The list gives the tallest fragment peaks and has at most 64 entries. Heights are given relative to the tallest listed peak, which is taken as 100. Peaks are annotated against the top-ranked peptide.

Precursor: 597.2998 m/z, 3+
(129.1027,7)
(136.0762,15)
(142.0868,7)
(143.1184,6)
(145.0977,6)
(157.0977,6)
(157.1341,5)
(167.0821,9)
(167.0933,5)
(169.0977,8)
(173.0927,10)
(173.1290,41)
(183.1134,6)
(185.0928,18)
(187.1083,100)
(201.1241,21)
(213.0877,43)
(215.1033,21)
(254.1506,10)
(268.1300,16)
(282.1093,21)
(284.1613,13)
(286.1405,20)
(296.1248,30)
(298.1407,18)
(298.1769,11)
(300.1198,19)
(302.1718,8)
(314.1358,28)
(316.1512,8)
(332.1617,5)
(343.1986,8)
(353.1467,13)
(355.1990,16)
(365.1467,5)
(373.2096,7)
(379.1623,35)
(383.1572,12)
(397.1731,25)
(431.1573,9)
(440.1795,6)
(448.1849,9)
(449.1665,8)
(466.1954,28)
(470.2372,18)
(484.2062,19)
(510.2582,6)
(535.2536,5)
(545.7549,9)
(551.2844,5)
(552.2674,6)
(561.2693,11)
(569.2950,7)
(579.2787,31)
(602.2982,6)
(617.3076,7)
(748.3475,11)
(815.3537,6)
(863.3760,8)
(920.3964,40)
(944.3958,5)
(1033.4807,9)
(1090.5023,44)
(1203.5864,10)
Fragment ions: 129.1027 y1-H2O | 187.1083 a2 | 215.1033 b2 | 284.1613 int. TVT-H2O | 286.1405 int. IGD | 298.1407 b3-H2O | 302.1718 int. TVT | 316.1512 b3 | 343.1986 int. TAIG | 373.2096 int. TVTA | 470.2372 y3 | 545.7549 y9++ | 569.2950 b6-H2O | 602.2982 y10++ | 617.3076 y4 | 748.3475 y5 | 863.3760 y6 | 920.3964 y7 | 1033.4807 y8 | 1090.5023 y9 | 1203.5864 y10
Proposed peptide: DVTVTAIGIGDMFH[+57.0215]EK
P(correct): 0.60
Other candidates: DVTVTAIGIGDMFHE[+57.0215]K, probability 0.10
Positional isomers that this scan does not fully resolve.

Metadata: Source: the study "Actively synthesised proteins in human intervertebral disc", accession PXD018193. Organism(s): Homo sapiens. The enzyme used for digestion was trypsin. Instrument = Orbitrap Fusion Lumos; fragmentation = HCD.